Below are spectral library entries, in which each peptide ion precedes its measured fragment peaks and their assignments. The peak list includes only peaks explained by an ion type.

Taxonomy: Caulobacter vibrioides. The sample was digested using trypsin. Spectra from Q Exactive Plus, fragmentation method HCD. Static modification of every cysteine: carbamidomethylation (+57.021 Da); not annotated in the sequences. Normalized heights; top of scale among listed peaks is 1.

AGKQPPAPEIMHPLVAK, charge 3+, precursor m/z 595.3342
• m/z 129.066 intensiteit 0.026 "b2"
• m/z 129.102 intensiteit 1.000 "y1-18"
• m/z 130.086 intensiteit 0.106 "y1-17"
• m/z 147.113 intensiteit 0.168 "y1"
• m/z 201.124 intensiteit 0.064 "y2-17"
• m/z 218.150 intensiteit 0.150 "y2"
• m/z 239.149 intensiteit 0.050 "b3-18"
• m/z 240.134 intensiteit 0.025 "b3-17"
• m/z 257.161 intensiteit 0.227 "b3"
• m/z 266.150 intensiteit 0.133 "int(PPA)"
• m/z 310.212 intensiteit 0.099 "int(PLV)"
• m/z 317.222 intensiteit 0.094 "y3"
• m/z 340.188 intensiteit 0.059 "int(PEI)"
• m/z 367.208 intensiteit 0.124 "b4-18"
• m/z 368.195 intensiteit 0.073 "b4-17"
• m/z 381.247 intensiteit 0.022 "int(PLVA)"
• m/z 385.219 intensiteit 0.398 "b4"
• m/z 430.300 intensiteit 0.027 "y4"
• m/z 482.273 intensiteit 0.027 "b5"
• m/z 492.245 intensiteit 0.063 "int(PPAPE)"
• m/z 527.355 intensiteit 0.290 "y5"
• m/z 567.820 intensiteit 0.188 "y10^2+"
• m/z 608.287 intensiteit 0.067 "int(PEIMH)"
• m/z 650.361 intensiteit 0.052 "b7"
• m/z 651.866 intensiteit 0.029 "y12^2+"
• m/z 664.413 intensiteit 0.071 "y6"
• m/z 700.391 intensiteit 0.310 "y13^2+"
• m/z 795.455 intensiteit 0.088 "y7"
• m/z 876.456 intensiteit 0.025 "b9"
• m/z 908.544 intensiteit 0.062 "y8"
• m/z 1037.586 intensiteit 0.022 "y9"
• m/z 1134.633 intensiteit 0.143 "y10"
• m/z 1302.723 intensiteit 0.029 "y12"
P(correct): 99%

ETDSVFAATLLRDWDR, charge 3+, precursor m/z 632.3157
• m/z 175.119 intensiteit 0.608 "y1"
• m/z 203.103 intensiteit 0.119 "a2"
• m/z 213.087 intensiteit 0.100 "b2-18"
• m/z 415.146 intensiteit 0.084 "b4-18"
• m/z 476.223 intensiteit 0.115 "y3"
• m/z 573.301 intensiteit 0.107 "y9^2+"
• m/z 608.827 intensiteit 0.252 "y10^2+"
• m/z 682.357 intensiteit 1.000 "y11^2+"
• m/z 731.886 intensiteit 0.259 "y12^2+"
• m/z 775.412 intensiteit 0.237 "y13^2+"
• m/z 832.921 intensiteit 0.321 "y14^2+"
P(correct): 99%